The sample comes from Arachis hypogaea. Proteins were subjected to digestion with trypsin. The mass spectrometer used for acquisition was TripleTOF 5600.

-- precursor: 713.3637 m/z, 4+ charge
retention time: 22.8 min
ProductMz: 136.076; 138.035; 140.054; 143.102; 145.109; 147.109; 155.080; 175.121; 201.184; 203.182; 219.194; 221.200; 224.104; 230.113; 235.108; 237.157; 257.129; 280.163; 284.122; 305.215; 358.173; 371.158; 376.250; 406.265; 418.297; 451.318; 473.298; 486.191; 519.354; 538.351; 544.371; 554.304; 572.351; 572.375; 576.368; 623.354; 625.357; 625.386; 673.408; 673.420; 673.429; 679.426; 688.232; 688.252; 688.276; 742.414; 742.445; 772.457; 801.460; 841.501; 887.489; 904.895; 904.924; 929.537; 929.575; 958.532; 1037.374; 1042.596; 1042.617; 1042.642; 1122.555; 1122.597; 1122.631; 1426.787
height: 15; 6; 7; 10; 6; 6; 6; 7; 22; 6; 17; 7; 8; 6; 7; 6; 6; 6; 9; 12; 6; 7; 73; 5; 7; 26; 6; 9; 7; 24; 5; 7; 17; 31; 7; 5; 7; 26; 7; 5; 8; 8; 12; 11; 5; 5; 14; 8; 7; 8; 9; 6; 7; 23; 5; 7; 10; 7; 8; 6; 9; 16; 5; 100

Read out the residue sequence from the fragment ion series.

The uncharged mass of the precursor at m/z 713.3637 (4+) is 2849.426 Da.

The y-ion series, read from the C-terminus, with a start of 19.018 (water plus a proton):
y1 451.318: +432.300 = K(+304.21)
y2 538.351: +87.033 = S
y3 625.386: +87.035 = S
y4 772.457: +147.071 = F
y5 887.489: +115.032 = D
y6 958.532: +71.043 = A
MH+ minus the last y ion: 1891.90 = a stretch of undetermined residues

b ions: N-terminus first, starting mass one proton (1.007):
b1 376.250: +375.243 = A with the terminal +304.21
b2 473.298: +97.048 = P
b3 572.375: +99.077 = V
b4 673.420: +101.045 = T
b6 929.537: +256.117 = a mass that would fit Q + Q
b7 1042.617: +113.080 = L/I

The complement of y 958.532 lies 850.29 from b 1042.617: a stretch of undetermined residues

From these steps alone: [iTRAQ8plex]-APVT[256.117 Da]L[850.29 Da]ADFSSK[iTRAQ8plex]. L stands for leucine or isoleucine, which have the same mass.

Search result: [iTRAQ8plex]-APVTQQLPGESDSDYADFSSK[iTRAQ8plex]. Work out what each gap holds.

256.117 Da is QQ, whose residues add up to 256.117.
850.29 Da is PGESDSDY, whose residues add up to 850.298.
Total: 2849.418 Da calculated, 2849.426 Da from the precursor.

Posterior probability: 0.99
What each peak is:
376.25,b1
572.38,b3
625.39,y3
451.32,y1
538.35,y2
929.54,b6
136.08,Imm-Y
305.22,intact tag
284.12,int. PGE
887.49,y5
1042.62,b7
772.46,y4
371.16,int. PGES
958.53,y6
904.92,y14++
358.17,int. TQQ
473.30,b2
673.42,b4
1122.63,b8-NH3
544.37,a3